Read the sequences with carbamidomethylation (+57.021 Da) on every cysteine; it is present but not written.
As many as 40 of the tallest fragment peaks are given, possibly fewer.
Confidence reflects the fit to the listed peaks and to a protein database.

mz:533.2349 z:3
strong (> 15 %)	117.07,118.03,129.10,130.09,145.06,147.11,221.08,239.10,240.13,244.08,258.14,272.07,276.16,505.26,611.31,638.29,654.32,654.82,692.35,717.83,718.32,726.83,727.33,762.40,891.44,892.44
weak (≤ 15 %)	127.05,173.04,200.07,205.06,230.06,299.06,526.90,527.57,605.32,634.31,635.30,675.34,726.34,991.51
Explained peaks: 129.10: y1-H2O, 130.09: y1-NH3, 147.11: y1, 258.14: y2-H2O, 276.16: y2, 505.26: y4, 527.57: p-NH3+++, 634.31: y5, 654.32: y11++, 762.40: y6, 891.44: y7, 892.44: y7 isotope
Suggested sequence: (+43.01)-SCSTEVEKETQEK
Chance of being right: 0.90
Mods: carbamylation on the N-terminus
Formula: C62H104N18O29S
Mass error: -6.8 ppm
Backbone bonds with an ion: 7 of 12
Protein: V-type proton ATPase subunit G 1 (ATP6V1G1, O75348)
Organism: Homo sapiens
Observed mass: 1596.683 Da
Stretches of unproven order: S1-C2, S3-V6, T10-Q11

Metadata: The sample was sourced from Homo sapiens. Fragmentation technique: HCD.